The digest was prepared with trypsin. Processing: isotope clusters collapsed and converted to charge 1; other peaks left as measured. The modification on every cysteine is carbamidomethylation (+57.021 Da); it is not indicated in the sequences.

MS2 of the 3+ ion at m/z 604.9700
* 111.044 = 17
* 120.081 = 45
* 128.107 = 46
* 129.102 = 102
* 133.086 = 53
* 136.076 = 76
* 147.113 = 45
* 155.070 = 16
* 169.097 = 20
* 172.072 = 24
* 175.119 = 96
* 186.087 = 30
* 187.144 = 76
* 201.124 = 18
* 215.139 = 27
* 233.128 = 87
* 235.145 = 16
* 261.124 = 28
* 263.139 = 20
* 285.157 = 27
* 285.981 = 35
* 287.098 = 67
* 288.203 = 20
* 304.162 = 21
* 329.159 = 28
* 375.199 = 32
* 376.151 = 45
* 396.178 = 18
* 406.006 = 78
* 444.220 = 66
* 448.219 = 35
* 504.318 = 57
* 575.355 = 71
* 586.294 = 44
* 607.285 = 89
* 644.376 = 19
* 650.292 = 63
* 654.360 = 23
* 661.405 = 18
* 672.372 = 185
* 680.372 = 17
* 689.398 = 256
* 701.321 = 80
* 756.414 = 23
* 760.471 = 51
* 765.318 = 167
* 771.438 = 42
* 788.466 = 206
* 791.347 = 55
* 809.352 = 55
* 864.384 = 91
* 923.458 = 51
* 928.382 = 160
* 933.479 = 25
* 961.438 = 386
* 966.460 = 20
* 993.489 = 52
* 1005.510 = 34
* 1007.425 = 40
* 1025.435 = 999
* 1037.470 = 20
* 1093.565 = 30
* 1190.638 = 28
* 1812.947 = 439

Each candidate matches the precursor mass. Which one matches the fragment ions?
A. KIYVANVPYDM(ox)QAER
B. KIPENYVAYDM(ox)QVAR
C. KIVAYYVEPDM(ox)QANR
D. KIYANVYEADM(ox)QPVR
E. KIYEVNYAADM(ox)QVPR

It is A, KIYVANVPYDM(ox)QAER. In terms of matched b and y ions, the counts are 11 for A, 1 for B, 3 for C, 3 for D and 1 for E.

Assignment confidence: 0.99
Matched peaks: imm Y = 136.076, y1 = 175.119, internal AN = 186.087, internal PY-CO = 233.128, internal YV-CO = 235.145, internal PY = 261.124, internal YV = 263.139, internal VAN = 285.157, y2 = 304.162, y3 = 375.199, internal PYD = 376.151, internal YVAN = 448.219, b4 = 504.318, b5 = 575.355, y5-CH4SO = 586.294, y5 = 650.292, a6 = 661.405, b6-NH3 = 672.372, b6 = 689.398, y6-CH4SO = 701.321, a7 = 760.471, y6 = 765.318, b7-NH3 = 771.438, b7 = 788.466, y7-CH4SO = 864.384, y7 = 928.382, y8-CH4SO = 961.438, y8-H2O = 1007.425, y8 = 1025.435